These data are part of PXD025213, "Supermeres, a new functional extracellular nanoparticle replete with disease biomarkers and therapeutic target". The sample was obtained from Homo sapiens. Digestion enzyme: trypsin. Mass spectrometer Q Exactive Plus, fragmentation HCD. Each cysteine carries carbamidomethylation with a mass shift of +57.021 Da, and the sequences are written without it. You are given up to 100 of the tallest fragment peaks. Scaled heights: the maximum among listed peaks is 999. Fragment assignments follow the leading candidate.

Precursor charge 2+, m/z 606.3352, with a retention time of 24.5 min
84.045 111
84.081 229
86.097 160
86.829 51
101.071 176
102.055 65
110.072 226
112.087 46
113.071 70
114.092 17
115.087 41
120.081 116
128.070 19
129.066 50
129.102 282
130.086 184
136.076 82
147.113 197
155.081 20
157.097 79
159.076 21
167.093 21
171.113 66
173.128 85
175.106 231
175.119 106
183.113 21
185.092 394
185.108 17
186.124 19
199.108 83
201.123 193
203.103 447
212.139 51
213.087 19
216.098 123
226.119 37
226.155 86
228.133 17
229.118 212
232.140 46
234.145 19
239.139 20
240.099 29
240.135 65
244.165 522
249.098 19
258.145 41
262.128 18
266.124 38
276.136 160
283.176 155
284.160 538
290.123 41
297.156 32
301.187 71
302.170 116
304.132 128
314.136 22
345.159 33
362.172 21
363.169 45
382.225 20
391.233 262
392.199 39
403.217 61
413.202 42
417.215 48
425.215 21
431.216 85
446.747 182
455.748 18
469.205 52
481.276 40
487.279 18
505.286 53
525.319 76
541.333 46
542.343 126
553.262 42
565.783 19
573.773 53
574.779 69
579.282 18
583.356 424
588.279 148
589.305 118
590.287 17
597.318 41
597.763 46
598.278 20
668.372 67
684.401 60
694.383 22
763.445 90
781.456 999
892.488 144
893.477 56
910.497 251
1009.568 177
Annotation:
| m/z | ion |
|---|---|
| 147.113 | y1+ |
| 244.165 | y2+ |
| 301.187 | y3+ |
| 583.356 | y6+ |
| 684.401 | y7+ |
| 781.456 | y8+ |
| 391.233 | y8++ |
| 910.497 | y9+ |
| 455.748 | y9++ |
| 1009.568 | y10+ |
| 505.286 | y10++ |
| 203.103 | b2+ |
| 302.170 | b3+ |
| 431.216 | b4+ |
| 129.102 | y1-H2O+ |
| 130.086 | y1-NH3+ |
| 226.155 | y2-H2O+ |
| 283.176 | y3-H2O+ |
| 763.445 | y8-H2O+ |
| 382.225 | y8-H2O++ |
| 892.488 | y9-H2O+ |
| 446.747 | y9-H2O++ |
| 185.092 | b2-H2O+ |
| 284.160 | b3-H2O+ |
| 413.202 | b4-H2O+ |
| 893.477 | b9-H2O+ |
| 175.106 | a2+ |
| 403.217 | a4+ |
| 155.081 | int PG |
| 171.113 | int PT-CO |
| 173.128 | int TV-CO |
| 183.113 | int TV-H2O |
| 186.124 | int GK |
| 199.108 | int PT |
| 201.123 | int TV |
| 229.118 | int VE |
| 481.276 | int PTPGK |
| 84.045 | E-H2O immonium |
| 84.081 | K-NH3 immonium |
| 102.055 | E immonium |
Top candidate: TTVEPTPGKGPK
Certainty: very high
Formula: C53H90N14O18 | Theoretical neutral mass: 1210.6558 Da | Precursor error: +0.1 ppm | Intensity explained: 68% | Protein: Echinoderm microtubule-associated protein-like 4 (EML4, Q9HC35) | Precursor neutral mass: 1210.656 Da | Order taken from the database: P7-K9